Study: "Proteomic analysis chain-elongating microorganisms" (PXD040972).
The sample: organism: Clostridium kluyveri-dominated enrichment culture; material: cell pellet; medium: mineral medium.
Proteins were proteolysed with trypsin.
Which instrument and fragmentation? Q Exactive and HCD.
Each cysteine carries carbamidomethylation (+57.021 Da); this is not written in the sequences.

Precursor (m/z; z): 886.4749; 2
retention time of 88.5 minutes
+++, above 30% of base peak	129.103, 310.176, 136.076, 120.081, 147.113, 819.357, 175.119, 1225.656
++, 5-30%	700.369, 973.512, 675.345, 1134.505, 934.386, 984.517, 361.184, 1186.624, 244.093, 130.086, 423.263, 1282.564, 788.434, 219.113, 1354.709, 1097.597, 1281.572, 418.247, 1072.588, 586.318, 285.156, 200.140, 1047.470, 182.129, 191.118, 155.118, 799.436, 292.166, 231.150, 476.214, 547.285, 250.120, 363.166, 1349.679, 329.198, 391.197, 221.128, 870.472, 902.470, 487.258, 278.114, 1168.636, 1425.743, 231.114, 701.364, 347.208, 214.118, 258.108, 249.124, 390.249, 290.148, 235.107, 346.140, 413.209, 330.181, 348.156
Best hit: KAFAEGAINAVNYIYK
Match confidence: 99%
PTMs: none
Elemental formula: C83H126N20O23
Monoisotopic mass: 1770.9305 Da
Matched intensity: 74%
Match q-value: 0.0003
Order taken from the database: K1-A2
Fragment annotation: 147.113 [y1 +K], 310.176 [y2 +Y], 423.263 [y3 +I], 586.318 [y4 +Y], 700.369 [y5 +N], 799.436 [y6 +V], 870.472 [y7 +A], 984.517 [y8 +N], 1097.597 [y9 +I], 1168.636 [y10 +A], 1225.656 [y11 +G], 1354.709 [y12 +E], 1425.743 [y13 +A], 200.140 [b2 +KA], 347.208 [b3 +F], 418.247 [b4 +A], 547.285 [b5 +E], 675.345 [b7 +GA], 788.434 [b8 +I], 902.470 [b9 +N], 973.512 [b10 +A], 487.258 [b10++], 1072.588 [b11 +V], 1186.624 [b12 +N], 1349.679 [b13 +Y], 129.103 [y1-H2O], 130.086 [y1-NH3], 292.166 [y2-H2O], 182.129 [b2-H2O], 329.198 [b3-H2O], 330.181 [b3-NH3], 390.249 [a4], 191.118 [internal-AF-CO], 214.118 [internal-VN], 219.113 [internal-AF], 250.120 [internal-NY-CO], 258.108 [internal-AEG], 278.114 [internal-NY], 285.156 [internal-NAV], 290.148 [internal-AFA], 348.156 [internal-FAE], 391.197 [internal-NYI], 120.081 [Imm-F], 136.076 [Imm-Y]